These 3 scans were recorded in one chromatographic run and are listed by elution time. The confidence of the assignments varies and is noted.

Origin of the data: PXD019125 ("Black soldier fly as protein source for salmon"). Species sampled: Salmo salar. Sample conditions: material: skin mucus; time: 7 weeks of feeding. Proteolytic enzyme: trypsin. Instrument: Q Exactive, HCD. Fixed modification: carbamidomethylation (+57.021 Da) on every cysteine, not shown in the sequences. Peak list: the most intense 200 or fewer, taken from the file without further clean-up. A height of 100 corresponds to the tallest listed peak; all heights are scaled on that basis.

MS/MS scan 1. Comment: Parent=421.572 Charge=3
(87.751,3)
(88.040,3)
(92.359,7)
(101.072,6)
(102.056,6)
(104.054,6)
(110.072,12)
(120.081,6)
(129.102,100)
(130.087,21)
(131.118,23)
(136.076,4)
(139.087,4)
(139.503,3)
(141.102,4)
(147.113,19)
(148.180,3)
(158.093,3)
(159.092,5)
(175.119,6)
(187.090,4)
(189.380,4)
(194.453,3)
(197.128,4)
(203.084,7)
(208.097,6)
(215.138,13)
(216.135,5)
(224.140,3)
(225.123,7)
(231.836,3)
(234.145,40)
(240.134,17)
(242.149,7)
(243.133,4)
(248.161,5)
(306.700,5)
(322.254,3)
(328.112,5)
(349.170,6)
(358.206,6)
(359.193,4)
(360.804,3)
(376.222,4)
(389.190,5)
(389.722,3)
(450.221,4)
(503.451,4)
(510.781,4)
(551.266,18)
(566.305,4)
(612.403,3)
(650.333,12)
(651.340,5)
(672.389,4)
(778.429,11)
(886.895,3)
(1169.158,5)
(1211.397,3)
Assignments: 147.113: y1 +K, 234.145: y2 +S, 349.170: y3 +D, 450.221: y4 +T, 551.266: y5 +T, 650.333: y6 +V, 778.429: y7 +K, 389.722: y7++, 510.781: y9++ +LE, 242.149: b2 +LQ, 129.102: y1-H2O, 130.087: y1-NH3, 216.135: y2-H2O, 224.140: b2-H2O, 225.123: b2-NH3, 88.040: D immonium, 101.072: Q immonium, 102.056: E immonium, 651.340: y6 isotope
Ranked matches:
1. LQLEKVTTDSK via the M+1 peak - 99%
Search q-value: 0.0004
Order taken from the database: L1-Q2, L3-E4

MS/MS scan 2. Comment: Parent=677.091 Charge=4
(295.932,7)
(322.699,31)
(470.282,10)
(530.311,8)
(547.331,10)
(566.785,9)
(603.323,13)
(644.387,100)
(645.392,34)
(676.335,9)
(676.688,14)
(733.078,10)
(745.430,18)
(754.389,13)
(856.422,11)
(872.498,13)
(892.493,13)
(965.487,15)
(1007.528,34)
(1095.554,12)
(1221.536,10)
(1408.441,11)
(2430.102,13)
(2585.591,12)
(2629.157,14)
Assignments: 547.331: y4, 644.387: y5 +P, 322.699: y5++, 745.430: y6 +T, 892.493: y7 +F, 1007.528: y8 +D, 754.389: b6, 530.311: y4-NH3, 645.392: y5 isotope
Ranked matches:
1. VKYHPEGPEGPTYEIDFTPPFKR via the M+1 peak - 90%
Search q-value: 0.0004
Source protein: Lysine--tRNA ligase (LOC106587184, A0A1S3PST2)
Species: Salmo salar
Order taken from the database: V1-E6, G7-I15, P20-R23

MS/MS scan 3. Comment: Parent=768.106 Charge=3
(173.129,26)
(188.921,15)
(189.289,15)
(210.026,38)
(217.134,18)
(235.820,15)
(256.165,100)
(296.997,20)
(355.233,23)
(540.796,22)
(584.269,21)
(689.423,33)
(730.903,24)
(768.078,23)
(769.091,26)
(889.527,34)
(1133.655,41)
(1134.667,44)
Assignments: 689.423: y7, 889.527: y9 +SL, 1133.655: y11 +PF, 256.165: b3 +GVV, 355.233: b4 +V, 1134.667: y11 isotope
Ranked matches:
1. GVVVVN(deam)GQTVTLPFSLSGVSIVK via the M+1 peak - 55%
2. something else - 45%